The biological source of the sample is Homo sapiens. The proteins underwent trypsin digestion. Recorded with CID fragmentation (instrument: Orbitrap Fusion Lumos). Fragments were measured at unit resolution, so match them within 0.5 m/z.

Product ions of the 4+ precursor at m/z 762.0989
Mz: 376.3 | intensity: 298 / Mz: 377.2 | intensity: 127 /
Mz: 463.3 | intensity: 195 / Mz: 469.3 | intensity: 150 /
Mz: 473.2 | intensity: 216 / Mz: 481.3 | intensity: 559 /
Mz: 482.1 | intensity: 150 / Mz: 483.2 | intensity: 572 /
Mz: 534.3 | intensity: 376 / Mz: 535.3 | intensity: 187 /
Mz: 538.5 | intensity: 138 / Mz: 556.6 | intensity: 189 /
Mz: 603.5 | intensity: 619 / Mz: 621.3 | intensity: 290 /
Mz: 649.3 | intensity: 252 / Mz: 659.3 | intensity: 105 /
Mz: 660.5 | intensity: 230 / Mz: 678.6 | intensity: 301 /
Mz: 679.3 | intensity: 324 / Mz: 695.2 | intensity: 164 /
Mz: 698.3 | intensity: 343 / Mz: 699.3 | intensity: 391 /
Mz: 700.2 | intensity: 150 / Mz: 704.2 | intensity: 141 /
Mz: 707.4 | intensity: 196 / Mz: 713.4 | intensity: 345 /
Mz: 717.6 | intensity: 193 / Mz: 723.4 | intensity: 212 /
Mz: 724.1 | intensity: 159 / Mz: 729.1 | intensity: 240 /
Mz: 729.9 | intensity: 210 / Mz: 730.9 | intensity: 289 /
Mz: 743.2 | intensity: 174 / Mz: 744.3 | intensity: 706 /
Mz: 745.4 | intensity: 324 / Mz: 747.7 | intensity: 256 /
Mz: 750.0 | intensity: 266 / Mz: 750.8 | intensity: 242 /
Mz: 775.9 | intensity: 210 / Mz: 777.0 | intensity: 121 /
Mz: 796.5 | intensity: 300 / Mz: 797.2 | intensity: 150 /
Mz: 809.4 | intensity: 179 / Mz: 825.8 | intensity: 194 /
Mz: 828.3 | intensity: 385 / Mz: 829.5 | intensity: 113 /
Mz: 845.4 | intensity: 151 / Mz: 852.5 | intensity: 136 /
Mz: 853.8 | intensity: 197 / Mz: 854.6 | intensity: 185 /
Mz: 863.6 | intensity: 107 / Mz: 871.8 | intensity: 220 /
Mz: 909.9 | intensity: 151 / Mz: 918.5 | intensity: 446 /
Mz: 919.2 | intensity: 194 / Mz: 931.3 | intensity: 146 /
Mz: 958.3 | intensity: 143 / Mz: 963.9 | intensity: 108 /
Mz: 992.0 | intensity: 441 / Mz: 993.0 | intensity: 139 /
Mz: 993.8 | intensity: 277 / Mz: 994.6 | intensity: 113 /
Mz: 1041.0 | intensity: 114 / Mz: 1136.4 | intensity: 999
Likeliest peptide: (tmt)-EGPGEEHFEDMAS(ph)DEDMK(tmt)PK(tmt) (confident, 99%)
Calculated mass: 3044.3753 Da | Mass error: -2.9 ppm | Cleavages seen: 11 of 19 | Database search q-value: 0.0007 | Protein: AT-rich interactive domain-containing protein 3A (ARID3A, Q99856) | Residues: 107-126 | Species: Homo sapiens | Measured neutral mass: 3044.366 Da
Assigned peaks:
y1 376.3
y2 473.2
y4^2 481.3
y6^2 603.5
y13^2 1041.0
b5 699.3
b6 828.3
b7^2 483.2
b9^2 621.3
b10^2 679.3
b11^2 744.3
b13^2 863.6
y10-H3PO4^2 796.5
y12-H3PO4^2 918.5
y13-H3PO4^2 992.0
b5+i 700.2